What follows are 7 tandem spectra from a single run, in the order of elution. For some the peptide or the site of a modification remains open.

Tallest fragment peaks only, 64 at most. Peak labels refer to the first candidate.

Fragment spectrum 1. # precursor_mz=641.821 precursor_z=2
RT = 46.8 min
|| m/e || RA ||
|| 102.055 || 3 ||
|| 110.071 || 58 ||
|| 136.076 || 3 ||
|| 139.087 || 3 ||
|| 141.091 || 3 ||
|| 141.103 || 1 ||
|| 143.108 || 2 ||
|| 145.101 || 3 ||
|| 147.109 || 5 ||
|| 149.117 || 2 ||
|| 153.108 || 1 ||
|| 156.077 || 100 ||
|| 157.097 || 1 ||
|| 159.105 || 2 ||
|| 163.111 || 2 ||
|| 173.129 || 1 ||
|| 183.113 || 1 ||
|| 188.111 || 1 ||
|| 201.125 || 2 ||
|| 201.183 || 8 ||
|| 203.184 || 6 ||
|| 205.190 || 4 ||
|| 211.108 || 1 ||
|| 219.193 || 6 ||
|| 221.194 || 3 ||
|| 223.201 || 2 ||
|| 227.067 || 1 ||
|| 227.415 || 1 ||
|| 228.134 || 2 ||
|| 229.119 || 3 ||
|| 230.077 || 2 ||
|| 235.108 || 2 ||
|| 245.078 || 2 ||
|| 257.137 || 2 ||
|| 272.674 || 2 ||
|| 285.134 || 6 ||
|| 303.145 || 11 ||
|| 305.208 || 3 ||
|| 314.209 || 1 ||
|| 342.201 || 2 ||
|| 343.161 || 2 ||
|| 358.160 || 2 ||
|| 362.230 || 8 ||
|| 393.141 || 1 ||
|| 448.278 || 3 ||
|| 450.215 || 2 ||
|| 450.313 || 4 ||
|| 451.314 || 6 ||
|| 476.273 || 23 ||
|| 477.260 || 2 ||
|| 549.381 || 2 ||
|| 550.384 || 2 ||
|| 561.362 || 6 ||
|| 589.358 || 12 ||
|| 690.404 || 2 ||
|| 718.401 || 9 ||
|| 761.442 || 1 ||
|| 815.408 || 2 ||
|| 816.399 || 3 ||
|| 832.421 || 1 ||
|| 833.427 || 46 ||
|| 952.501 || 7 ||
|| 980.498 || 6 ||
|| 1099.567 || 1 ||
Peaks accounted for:
m/z 156.077: y_1
m/z 303.145: y_2
m/z 450.215: y_3
m/z 362.230: b_1
m/z 476.273: b_2
m/z 589.358: b_3
m/z 718.401: b_4
m/z 833.427: b_5
m/z 980.498: b_6
m/z 285.134: y_2-18
m/z 815.408: b_5-18
m/z 816.399: b_5-17
m/z 448.278: a_2
m/z 561.362: a_3
m/z 690.404: a_4
m/z 952.501: a_6
m/z 228.134: int. NL
m/z 358.160: int. LED
m/z 102.055: imm(E)
m/z 110.071: imm(H)
Ranking: {"[iTRAQ8plex]-GNLEDFFH": "99%"}

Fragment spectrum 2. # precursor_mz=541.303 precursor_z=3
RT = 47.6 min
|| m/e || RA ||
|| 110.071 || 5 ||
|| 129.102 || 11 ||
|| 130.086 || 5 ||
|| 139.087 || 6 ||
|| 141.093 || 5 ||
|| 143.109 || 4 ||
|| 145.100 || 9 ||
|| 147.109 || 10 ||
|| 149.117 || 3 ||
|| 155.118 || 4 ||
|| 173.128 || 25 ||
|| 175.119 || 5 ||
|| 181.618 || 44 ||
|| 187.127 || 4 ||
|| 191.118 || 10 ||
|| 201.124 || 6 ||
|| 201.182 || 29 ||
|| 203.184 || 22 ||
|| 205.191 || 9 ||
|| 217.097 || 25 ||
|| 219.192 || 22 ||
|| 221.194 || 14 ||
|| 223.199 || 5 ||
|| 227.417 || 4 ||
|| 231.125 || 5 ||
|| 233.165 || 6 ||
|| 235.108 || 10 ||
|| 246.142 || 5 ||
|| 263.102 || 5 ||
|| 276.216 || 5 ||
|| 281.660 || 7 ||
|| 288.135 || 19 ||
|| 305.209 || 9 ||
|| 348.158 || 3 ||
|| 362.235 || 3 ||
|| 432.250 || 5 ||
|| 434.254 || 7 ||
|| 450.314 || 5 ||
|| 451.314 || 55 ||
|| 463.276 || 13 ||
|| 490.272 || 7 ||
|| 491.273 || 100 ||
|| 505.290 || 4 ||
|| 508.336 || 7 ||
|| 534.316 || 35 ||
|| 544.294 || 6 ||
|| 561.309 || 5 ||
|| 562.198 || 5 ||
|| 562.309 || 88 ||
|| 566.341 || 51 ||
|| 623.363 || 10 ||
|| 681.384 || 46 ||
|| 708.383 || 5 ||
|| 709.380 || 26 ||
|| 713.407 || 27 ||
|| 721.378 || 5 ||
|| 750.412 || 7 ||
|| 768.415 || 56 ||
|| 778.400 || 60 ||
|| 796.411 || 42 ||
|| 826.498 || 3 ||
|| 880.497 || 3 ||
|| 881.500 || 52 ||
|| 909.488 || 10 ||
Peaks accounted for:
m/z 451.314: y_1
m/z 566.341: y_2
m/z 713.407: y_3
m/z 826.498: y_4
m/z 491.273: b_1
m/z 562.309: b_2
m/z 709.380: b_3
m/z 796.411: b_4
m/z 909.488: b_5
m/z 544.294: b_2-18
m/z 778.400: b_4-18
m/z 463.276: a_1
m/z 534.316: a_2
m/z 681.384: a_3
m/z 768.415: a_4
m/z 881.500: a_5
m/z 173.128: int. SL-28
m/z 201.124: int. SL
m/z 263.102: int. FD
m/z 305.209: whole tag
Ranking: {"[iTRAQ8plex]-E[Carbamidomethyl]AFSLFDK[iTRAQ8plex]": "75%", "anything else": "25%"}

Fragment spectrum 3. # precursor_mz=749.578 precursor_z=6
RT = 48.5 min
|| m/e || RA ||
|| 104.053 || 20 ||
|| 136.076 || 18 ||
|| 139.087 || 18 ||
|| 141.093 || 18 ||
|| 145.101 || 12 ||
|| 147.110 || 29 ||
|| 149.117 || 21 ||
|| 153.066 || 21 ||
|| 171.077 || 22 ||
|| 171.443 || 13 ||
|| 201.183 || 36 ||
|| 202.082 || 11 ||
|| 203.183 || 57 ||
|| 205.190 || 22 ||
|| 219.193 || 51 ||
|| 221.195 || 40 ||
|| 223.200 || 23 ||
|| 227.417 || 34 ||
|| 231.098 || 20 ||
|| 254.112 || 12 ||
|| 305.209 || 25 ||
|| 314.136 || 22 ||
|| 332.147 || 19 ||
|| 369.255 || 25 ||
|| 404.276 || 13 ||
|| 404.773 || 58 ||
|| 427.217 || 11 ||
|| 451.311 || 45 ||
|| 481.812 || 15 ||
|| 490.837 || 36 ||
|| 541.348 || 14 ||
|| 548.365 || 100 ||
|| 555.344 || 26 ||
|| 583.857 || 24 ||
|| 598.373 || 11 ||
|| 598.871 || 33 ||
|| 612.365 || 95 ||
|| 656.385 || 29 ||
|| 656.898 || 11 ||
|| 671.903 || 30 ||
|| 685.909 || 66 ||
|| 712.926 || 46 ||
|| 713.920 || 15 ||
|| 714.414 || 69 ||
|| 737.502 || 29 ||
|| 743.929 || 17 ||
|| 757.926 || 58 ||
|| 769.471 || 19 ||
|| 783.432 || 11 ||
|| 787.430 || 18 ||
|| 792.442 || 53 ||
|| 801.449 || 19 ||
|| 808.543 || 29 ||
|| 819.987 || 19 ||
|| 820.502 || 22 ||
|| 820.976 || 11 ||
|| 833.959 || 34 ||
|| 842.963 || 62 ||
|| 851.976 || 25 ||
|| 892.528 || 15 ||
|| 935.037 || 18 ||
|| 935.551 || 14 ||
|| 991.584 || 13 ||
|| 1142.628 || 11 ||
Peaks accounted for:
m/z 451.311: y_1
m/z 548.365: y_2
m/z 490.837: y_3^2
m/z 598.871: y_5^2
m/z 656.385: y_6^2
m/z 712.926: y_7^2
m/z 769.471: y_8^2
m/z 819.987: y_9^2
m/z 935.037: y_11^2
m/z 991.584: y_12^2
m/z 737.502: b_1
m/z 369.255: b_1^2
m/z 808.543: b_2
m/z 404.773: b_2^2
m/z 481.812: b_4^2
m/z 555.344: b_5^2
m/z 583.857: b_6^2
m/z 612.365: b_7^2
m/z 685.909: b_8^2
m/z 714.414: b_9^2
m/z 757.926: b_10^2
m/z 801.449: b_11^2
m/z 851.976: b_12^2
m/z 1142.628: y_15-17^2
m/z 792.442: b_11-18^2
m/z 842.963: b_12-18^2
m/z 202.082: int. SGG
m/z 104.053: imm(M)
m/z 305.209: whole tag
Ranking: {"[iTRAQ8plex]-K[iTRAQ8plex]APGFGGFGSSTVSGGSTTSMITETIIDTDK[iTRAQ8plex]PK[iTRAQ8plex] isolated at M+1": "99%"}

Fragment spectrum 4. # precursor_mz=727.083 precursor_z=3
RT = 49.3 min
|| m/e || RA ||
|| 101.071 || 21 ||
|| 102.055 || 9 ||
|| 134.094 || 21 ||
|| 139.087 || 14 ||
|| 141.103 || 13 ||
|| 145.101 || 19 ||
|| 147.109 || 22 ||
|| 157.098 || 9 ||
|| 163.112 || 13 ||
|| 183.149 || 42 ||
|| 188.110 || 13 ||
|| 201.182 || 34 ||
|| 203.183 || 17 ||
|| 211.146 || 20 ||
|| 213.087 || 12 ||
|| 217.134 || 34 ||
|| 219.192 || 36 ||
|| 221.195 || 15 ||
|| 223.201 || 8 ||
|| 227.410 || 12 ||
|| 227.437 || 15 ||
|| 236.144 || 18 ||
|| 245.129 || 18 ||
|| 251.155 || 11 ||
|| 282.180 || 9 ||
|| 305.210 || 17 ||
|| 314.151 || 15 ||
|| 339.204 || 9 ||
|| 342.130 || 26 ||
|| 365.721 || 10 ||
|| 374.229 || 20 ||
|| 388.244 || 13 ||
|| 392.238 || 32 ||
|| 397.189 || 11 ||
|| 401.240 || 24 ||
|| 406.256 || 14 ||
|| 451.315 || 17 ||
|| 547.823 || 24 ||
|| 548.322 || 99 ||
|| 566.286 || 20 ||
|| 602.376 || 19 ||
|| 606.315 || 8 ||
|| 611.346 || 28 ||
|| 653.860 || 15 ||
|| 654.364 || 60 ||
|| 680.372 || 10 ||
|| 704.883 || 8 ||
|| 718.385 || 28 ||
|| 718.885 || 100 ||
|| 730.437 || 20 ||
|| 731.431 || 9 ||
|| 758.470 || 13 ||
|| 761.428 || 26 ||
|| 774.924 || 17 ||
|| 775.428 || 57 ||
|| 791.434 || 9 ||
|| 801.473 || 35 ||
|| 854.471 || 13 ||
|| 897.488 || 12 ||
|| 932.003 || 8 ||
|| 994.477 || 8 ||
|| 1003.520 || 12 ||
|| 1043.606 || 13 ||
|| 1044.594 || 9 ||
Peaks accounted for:
m/z 451.315: y_1
m/z 611.346: y_2
m/z 854.471: y_5
m/z 392.238: b_1
m/z 602.376: b_3
m/z 730.437: b_4
m/z 801.473: b_5
m/z 1043.606: b_7
m/z 680.372: y_10-18^2
m/z 101.071: imm(Q)
m/z 102.055: imm(E)
m/z 305.210: whole tag
Ranking: {"[iTRAQ8plex]-SPLQAIEPIAGSVC[Carbamidomethyl]K[iTRAQ8plex] isolated at M+1": "90%"}

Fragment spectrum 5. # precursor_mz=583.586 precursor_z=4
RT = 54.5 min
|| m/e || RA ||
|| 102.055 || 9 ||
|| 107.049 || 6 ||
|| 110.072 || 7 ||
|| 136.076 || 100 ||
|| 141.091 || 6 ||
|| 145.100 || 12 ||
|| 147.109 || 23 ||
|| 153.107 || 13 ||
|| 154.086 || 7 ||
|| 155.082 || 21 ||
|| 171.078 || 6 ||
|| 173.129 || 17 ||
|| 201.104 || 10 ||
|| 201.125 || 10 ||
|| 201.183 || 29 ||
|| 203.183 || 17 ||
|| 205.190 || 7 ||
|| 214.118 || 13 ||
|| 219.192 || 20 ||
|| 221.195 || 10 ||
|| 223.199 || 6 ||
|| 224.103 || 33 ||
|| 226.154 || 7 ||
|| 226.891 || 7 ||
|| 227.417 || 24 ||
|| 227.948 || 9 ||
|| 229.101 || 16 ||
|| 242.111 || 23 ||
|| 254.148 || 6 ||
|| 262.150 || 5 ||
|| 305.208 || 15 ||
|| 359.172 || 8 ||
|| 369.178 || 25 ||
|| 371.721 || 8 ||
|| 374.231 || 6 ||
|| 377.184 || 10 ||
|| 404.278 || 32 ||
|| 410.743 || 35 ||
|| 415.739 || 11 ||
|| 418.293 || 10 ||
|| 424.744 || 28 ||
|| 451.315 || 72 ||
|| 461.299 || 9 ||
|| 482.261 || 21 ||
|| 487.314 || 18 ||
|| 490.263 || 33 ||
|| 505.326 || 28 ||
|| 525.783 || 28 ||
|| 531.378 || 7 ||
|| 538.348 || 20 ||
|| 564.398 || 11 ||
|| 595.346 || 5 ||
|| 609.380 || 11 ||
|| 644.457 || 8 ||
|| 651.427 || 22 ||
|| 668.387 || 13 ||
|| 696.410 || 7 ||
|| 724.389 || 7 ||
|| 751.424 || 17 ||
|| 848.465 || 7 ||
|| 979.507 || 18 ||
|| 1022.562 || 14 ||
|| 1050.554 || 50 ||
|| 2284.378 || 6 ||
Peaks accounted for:
m/z 451.315: y_1
m/z 564.398: y_2
m/z 651.427: y_3
m/z 404.278: b_1
m/z 505.326: b_2
m/z 668.387: b_3
m/z 751.424: b_4
m/z 979.507: b_6
m/z 1050.554: b_7
m/z 487.314: b_2-18
m/z 1022.562: a_7
m/z 224.103: int. PGS-18
m/z 242.111: int. PGS
m/z 136.076: imm(Y)
m/z 305.208: whole tag
Ranking: {"[iTRAQ8plex]-VTYT[Dehydrated]PMAPGSYLISIK[iTRAQ8plex]": "90%"}

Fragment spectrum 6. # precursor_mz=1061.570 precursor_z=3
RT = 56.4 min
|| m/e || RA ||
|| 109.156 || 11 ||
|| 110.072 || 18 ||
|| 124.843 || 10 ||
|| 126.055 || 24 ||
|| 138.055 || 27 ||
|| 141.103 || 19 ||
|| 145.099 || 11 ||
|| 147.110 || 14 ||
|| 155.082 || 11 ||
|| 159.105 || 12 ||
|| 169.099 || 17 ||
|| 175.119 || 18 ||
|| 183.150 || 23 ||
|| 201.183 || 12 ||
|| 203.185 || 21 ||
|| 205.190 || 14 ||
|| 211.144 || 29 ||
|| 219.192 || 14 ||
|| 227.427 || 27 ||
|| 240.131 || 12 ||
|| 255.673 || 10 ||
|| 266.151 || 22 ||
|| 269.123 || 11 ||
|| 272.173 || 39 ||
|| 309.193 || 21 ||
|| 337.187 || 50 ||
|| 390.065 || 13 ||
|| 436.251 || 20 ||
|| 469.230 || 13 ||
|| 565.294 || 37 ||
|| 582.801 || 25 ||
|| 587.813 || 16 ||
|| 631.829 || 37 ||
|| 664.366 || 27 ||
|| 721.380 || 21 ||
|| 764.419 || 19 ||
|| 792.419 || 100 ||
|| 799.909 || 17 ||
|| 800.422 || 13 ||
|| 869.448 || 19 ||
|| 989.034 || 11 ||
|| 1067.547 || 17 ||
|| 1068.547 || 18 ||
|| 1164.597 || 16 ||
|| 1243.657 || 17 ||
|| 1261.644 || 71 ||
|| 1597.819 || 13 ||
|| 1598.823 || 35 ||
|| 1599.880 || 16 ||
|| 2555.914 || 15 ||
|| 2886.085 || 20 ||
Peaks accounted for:
m/z 175.119: y_1
m/z 272.173: y_2
m/z 869.448: y_7
m/z 1067.547: y_9
m/z 1164.597: y_10
m/z 582.801: y_10^2
m/z 1261.644: y_11
m/z 1597.819: y_15
m/z 436.251: b_1
m/z 565.294: b_2
m/z 664.366: b_3
m/z 721.380: b_4
m/z 792.419: b_5
m/z 266.151: int. PPA
m/z 269.123: int. PGN
m/z 337.187: int. PPAA
m/z 469.230: int. PLEE
m/z 1068.547: y_9 iso1
m/z 1598.823: y_15 iso1
Ranking: {"[iTRAQ8plex]-MEVGAPGNLSPLLPPAAPPPTPLEEEPR isolated at M+2": "80%", "[iTRAQ8plex]-MEVGAPGN[Deamidated]LSPLLPPAAPPPTPLEEEPR isolated at M+1": "10%"}

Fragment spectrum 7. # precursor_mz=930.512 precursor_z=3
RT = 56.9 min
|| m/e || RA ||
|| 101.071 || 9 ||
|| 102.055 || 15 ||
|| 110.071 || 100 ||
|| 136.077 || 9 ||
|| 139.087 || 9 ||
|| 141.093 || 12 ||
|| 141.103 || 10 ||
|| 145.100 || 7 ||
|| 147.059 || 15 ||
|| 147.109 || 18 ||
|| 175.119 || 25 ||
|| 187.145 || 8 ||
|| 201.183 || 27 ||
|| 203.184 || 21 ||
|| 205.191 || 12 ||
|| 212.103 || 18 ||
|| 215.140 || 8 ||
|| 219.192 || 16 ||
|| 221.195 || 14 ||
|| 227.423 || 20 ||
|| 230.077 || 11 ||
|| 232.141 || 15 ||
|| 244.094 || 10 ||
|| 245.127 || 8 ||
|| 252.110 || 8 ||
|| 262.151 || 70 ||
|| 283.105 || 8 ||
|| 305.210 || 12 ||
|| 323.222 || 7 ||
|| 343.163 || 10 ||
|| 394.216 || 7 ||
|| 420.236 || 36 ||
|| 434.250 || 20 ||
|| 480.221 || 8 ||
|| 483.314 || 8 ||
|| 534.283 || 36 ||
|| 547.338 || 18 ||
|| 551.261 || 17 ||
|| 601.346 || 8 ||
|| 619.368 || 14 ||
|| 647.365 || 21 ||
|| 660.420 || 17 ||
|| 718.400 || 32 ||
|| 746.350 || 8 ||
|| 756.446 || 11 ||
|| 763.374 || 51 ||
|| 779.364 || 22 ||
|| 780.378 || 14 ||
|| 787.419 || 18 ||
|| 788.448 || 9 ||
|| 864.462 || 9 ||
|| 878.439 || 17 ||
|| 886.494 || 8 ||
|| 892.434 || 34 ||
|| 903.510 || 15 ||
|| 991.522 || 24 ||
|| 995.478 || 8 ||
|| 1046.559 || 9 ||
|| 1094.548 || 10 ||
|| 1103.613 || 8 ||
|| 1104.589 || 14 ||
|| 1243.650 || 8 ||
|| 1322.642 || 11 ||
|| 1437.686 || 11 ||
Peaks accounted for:
m/z 175.119: y_1
m/z 232.141: y_2
m/z 763.374: y_7
m/z 420.236: b_1
m/z 534.283: b_2
m/z 647.365: b_3
m/z 718.400: b_4
m/z 892.434: b_5
m/z 991.522: b_6
m/z 1104.589: b_7
m/z 746.350: y_7-17
m/z 619.368: a_3
m/z 102.055: imm(E)
m/z 305.210: whole tag
Ranking: {"[iTRAQ8plex]-DNIAC[Propionamide]VILTFK[iTRAQ8plex]EPFGTEGR": "90%"}

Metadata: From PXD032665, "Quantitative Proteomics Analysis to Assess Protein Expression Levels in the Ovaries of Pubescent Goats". Source organism: Capra hircus. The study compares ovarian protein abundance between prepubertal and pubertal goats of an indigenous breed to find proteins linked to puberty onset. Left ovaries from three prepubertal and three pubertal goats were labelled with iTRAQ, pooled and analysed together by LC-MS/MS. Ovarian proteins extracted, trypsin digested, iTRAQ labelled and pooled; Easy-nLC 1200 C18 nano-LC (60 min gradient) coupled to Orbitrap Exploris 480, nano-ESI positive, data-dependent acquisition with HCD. Sample conditions: strain: Anhui white goat; material: ovary; itraq mix: prepubertal and pubertal ovaries. Digested with trypsin.